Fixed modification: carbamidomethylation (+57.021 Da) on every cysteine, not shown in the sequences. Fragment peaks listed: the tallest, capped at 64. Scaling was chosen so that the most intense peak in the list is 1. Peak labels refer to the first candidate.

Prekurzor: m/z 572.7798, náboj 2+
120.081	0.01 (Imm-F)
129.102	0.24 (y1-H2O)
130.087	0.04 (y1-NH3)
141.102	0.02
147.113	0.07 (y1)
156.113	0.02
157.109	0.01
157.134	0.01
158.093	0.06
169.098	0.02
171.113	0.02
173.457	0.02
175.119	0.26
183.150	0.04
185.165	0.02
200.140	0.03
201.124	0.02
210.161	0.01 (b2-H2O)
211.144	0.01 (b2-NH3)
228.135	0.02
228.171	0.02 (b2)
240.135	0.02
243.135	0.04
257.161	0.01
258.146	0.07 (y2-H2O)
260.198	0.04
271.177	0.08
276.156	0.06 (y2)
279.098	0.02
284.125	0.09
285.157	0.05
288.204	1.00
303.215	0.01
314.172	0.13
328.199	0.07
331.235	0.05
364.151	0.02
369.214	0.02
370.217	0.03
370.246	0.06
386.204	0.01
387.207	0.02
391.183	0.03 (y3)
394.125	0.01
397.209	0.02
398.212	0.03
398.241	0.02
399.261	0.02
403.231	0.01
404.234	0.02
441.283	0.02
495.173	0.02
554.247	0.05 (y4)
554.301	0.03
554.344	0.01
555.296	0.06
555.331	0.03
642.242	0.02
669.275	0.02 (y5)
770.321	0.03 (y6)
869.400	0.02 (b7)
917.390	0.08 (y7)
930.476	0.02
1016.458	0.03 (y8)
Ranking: {"KVFTDYDEK": "secure, 99%"}
Modifications: none; Elemental formula: C52H77N11O18; Error: +0.2 ppm; Explained intensity: 23%; Observed mass: 1143.545 Da; Residues the ladder does not order: none

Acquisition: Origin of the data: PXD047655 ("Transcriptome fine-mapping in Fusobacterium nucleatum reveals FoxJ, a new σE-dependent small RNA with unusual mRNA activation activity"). In terms of species, the sample is from Fusobacterium nucleatum subsp. nucleatum ATCC 23726. Sample conditions: strain: ATCC 23726; material: cells; genome: NZ_CP028109.1. Enzymatic digestion was performed using trypsin. Instrument and fragmentation method: Orbitrap Fusion, HCD.